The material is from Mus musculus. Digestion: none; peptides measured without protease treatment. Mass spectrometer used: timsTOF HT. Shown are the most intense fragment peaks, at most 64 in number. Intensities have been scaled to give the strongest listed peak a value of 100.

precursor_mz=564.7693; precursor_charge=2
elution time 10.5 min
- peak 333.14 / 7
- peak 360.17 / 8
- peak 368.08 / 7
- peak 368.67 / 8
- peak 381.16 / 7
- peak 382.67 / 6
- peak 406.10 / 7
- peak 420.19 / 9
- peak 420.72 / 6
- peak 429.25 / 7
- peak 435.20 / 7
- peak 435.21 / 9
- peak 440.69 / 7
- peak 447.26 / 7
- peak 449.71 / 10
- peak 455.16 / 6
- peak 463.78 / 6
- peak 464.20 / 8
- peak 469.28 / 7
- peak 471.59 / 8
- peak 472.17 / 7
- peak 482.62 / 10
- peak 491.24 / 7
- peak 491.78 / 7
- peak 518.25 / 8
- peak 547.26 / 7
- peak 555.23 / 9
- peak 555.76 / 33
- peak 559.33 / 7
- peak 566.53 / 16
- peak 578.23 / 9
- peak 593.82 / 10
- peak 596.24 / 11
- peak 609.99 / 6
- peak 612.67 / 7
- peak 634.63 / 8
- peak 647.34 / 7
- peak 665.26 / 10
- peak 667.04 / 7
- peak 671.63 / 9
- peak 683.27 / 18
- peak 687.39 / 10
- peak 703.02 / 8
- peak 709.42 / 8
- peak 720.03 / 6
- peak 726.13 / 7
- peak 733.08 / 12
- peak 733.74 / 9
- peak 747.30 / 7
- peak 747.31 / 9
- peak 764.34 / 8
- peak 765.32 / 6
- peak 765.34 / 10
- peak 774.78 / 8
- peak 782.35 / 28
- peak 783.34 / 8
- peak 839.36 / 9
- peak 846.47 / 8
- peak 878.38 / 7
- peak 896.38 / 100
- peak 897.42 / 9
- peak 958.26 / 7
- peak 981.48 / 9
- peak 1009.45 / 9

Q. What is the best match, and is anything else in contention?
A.
  HQDQSSVGGLT - confident, 99%

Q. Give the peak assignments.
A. {"b3+ +HQD": 381.16, "b5+ +QS": 596.24, "b6+ +S": 683.27, "b7+ +V": 782.35, "b8+ +G": 839.36, "b8++": 420.19, "b9+ +G": 896.38, "b5-H2O+": 578.23, "b6-H2O+": 665.26, "b7-H2O+": 764.34, "b7-NH3+": 765.32, "b7-H2O++": 382.67, "b9-H2O+": 878.38, "precursor-H2O++": 555.76}

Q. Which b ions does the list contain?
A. b3, b5, b6, b7, b8 and b9.

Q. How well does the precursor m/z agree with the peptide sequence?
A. The calculated value is m/z 564.7676, and the resulting error is +2.9 ppm.

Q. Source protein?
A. Atypical kinase COQ8A, mitochondrial (Coq8a, Q60936), residues 161 to 171.